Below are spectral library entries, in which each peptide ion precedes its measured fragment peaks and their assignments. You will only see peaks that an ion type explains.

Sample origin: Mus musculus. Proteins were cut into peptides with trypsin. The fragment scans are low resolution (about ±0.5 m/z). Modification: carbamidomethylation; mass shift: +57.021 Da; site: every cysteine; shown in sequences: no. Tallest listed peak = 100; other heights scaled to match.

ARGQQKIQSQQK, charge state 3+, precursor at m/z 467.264
129.11	100	y1-H2O
147.15	26	y1
211.12	12	b2-NH3
228.20	11	b2
257.15	14	y2-H2O or a3
258.17	22	y2-NH3
326.42	17	b6-H2O^2
335.29	10	b6^2
382.89	36	b7-H2O^2
385.28	14	y3-H2O or a4
391.98	28	b7^2 or y10^3
403.29	12	y3
413.21	34	b4
414.26	12	b4+i
430.41	20	y7^2
490.30	19	y4
513.35	16	a5
541.36	47	b5
542.35	12	b5+i
558.32	24	y9^2
601.38	23	y5-NH3
618.45	21	y5
669.45	31	b6
731.43	18	y6
Match confidence: 99%

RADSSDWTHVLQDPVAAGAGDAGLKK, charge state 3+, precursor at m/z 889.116
159.13	23	immonium W
343.23	13	b3
445.24	11	y4
516.46	19	y5
528.95	100	b9^2
632.29	29	b6
635.05	20	b11^2
688.41	12	y7
699.06	16	b12^2
816.44	22	y9
818.36	14	b7
891.48	11	a8
901.46	18	b8-H2O
919.48	58	b8
920.42	27	b8+i
958.57	26	y11
959.51	13	y11+i
1056.48	21	b9
1057.52	14	b9+i
1154.67	54	y13
1155.73	39	y13+i
1269.70	17	y14
1270.75	14	y14+i
1510.84	13	y16
1511.74	26	b13
1512.69	15	b13+i
Match confidence: 99%

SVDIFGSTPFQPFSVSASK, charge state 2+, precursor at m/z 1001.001
159.09	38	a2
187.15	34	b2
217.13	15	y2-NH3
234.21	11	y2
274.14	10	a3
302.15	100	b3
387.23	18	a4
392.26	24	y4
415.22	13	b4
474.30	11	y5-NH3
578.39	27	y6
804.48	9	y8-H2O
805.49	9	y8-NH3
822.43	86	y8
823.47	39	y8+i
933.54	13	y9-NH3
1194.63	56	y11
1195.63	39	y11+i
1295.71	10	y12
1439.77	15	y14
1440.77	9	y14+i
Match confidence: 99%